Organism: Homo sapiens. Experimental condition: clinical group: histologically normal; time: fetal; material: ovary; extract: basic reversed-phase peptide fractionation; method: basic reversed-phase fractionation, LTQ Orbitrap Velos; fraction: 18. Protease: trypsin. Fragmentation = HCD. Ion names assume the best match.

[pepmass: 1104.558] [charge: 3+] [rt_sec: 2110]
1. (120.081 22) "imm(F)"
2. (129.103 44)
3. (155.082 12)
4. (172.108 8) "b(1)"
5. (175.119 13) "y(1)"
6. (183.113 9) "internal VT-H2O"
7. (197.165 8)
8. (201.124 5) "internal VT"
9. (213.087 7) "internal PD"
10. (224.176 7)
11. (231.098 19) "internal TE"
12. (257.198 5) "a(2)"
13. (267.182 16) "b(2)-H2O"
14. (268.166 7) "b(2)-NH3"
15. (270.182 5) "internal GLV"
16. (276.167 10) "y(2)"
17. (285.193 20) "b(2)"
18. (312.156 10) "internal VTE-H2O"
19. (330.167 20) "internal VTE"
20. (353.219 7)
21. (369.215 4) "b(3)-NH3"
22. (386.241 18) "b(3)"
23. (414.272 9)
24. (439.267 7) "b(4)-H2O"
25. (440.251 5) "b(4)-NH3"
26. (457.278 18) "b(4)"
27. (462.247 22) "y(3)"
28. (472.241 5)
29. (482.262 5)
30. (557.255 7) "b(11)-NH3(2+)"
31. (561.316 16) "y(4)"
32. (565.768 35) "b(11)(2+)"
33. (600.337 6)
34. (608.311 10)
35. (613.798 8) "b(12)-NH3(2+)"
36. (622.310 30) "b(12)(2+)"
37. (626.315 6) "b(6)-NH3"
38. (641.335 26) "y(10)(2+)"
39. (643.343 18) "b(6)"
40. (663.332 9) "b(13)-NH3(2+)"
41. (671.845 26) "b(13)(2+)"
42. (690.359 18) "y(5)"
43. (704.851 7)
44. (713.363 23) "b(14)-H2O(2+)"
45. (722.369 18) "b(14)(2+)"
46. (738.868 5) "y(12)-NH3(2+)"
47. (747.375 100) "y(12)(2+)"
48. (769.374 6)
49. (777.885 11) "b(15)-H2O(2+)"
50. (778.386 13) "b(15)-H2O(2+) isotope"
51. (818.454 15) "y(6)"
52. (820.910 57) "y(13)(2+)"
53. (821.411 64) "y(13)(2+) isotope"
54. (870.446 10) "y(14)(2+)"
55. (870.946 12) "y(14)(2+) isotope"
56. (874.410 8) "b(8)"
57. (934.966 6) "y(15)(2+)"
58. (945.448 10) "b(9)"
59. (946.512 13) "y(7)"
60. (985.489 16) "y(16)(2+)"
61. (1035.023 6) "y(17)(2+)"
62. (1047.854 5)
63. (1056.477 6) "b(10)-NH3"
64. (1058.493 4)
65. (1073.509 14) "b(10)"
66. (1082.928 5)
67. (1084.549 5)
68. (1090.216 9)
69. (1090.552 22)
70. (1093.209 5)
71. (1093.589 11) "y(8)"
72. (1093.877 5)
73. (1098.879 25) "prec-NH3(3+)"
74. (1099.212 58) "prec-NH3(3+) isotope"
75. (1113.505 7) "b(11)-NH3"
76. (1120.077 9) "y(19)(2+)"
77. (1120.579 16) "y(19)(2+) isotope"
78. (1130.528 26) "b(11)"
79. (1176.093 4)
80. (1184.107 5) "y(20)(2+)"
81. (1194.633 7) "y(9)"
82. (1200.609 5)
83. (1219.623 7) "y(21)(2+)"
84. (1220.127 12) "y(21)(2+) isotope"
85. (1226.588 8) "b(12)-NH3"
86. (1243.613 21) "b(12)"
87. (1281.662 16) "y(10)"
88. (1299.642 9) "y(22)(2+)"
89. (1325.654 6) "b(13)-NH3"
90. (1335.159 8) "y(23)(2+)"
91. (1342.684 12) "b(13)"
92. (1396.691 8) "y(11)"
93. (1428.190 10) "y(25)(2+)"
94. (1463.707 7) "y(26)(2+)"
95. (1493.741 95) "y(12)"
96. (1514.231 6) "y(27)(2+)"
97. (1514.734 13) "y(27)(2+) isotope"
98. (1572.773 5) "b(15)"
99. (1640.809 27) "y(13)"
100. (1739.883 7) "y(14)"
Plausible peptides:
* [Carbamyl]-KLTAGEAC[Carbamidomethyl]AQGLVTEVFPDSTFQKEVWTR: very strong, 99%
Calculated mass: 3310.6292 Da
Matched intensity: 87%
Backbone bonds with an ion: 27 of 28
Protein match: Enoyl-CoA delta isomerase 2 (ECI2, O75521)
Location: 305-333
Protein's organism: Homo sapiens
Observed mass: 3310.652 Da